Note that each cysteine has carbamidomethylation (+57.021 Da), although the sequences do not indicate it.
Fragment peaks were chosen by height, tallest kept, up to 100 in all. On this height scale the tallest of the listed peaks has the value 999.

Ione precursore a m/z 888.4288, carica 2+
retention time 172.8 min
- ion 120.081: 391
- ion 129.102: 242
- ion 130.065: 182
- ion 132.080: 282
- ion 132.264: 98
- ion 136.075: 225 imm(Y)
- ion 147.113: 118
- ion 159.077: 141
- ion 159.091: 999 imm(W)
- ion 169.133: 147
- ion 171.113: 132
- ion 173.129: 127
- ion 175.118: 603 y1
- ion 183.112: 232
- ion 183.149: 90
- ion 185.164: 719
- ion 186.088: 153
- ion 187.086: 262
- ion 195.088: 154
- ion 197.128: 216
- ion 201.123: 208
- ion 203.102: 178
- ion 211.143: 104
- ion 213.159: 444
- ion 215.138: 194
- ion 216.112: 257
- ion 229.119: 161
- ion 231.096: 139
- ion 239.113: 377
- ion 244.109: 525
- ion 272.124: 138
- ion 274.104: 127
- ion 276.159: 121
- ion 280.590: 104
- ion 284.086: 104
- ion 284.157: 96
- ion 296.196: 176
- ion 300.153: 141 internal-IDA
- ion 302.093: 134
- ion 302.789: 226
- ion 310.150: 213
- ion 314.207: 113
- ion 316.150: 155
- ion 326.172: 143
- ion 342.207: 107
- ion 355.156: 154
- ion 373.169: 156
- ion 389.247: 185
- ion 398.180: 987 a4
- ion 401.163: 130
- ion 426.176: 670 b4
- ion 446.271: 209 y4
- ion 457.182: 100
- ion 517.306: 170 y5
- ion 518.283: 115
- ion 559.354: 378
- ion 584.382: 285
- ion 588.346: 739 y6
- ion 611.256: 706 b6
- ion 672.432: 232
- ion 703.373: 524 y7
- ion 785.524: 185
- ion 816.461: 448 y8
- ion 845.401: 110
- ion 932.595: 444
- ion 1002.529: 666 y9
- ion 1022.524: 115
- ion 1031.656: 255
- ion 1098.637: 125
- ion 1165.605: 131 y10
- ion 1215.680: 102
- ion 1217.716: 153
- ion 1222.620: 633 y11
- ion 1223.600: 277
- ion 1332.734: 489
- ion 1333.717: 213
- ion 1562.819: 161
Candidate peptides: {"(pyro)-QAGWQGYWIDAASALR": "near certain, 99%"}
Monoisotopic mass: 1774.8427 Da
Precursor error: +0.2 ppm
Intensity explained: 38%
Bonds covered: 10 of 15
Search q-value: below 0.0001
From protein: Aspartate-semialdehyde dehydrogenase (asd, B4F0U9)
Measured neutral mass: 1774.843 Da
Residues the ladder does not order: Q1-W4, S13-L15

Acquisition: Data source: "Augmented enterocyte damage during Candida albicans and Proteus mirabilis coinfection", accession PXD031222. Organisms in this study: Candida albicans and Proteus mirabilis HI4320. Recorded for this sample: strain: HI4320; medium: KBM cell culture medium; treatment: none (unconditioned medium); time: 5 h. The sample was digested using trypsin. Acquisition instrument: Q Exactive HF.